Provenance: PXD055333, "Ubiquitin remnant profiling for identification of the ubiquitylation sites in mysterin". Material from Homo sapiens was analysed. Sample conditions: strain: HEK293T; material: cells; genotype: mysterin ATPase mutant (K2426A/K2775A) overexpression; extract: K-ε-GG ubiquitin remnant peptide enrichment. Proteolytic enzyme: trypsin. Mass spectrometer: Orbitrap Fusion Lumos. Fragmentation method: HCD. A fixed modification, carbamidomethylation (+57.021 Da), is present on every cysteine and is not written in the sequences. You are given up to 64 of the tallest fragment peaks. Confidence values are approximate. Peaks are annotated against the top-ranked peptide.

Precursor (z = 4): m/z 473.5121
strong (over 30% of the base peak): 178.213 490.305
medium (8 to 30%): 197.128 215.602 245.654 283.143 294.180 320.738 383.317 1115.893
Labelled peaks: y2 +FK at 294.18; y3++ +V at 197.13; y4 +P at 490.31; y4++ at 245.65; a2 at 283.14
Candidate peptides:
1. FYWGHK[GG]EILIPVFK: 0.60
2. something unlisted: 0.40
Neutral mass: 1890.019 Da